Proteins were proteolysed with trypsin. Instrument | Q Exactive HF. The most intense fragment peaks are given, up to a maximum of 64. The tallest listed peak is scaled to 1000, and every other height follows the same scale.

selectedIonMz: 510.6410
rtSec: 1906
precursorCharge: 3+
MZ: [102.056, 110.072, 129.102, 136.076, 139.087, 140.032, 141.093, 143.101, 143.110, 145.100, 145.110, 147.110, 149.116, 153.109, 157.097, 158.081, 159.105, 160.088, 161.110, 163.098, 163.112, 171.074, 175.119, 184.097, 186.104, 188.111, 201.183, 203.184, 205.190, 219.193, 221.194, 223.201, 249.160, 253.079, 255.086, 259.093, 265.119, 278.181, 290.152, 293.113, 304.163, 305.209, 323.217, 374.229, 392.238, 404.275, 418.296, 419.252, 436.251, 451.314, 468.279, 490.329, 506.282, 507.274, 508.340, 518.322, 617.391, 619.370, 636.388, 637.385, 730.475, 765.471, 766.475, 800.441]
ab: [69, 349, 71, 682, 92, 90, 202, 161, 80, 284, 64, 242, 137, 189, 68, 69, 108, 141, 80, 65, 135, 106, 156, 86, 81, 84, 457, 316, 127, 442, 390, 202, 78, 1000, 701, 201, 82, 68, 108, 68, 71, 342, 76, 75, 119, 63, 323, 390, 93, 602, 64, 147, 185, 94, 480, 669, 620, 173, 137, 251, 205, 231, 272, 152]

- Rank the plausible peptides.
  [+304.2054]-NVVIYEGK[+304.2054] - 99%

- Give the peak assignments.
  * 102.056 = imm E
* 136.076 = imm Y
* 305.209 = intact tag
* 419.252 = b1+
* 451.314 = y1+
* 490.329 = a2+
* 508.340 = y2+
* 518.322 = b2+
* 617.391 = b3+
* 619.370 = y3-H2O+
* 637.385 = y3+
* 730.475 = b4+
* 800.441 = y4+

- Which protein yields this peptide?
  tRNA (uracil(54)-C(5))-methyltransferase (C7M84_012263, A0A423SZ56), residues 419 to 426.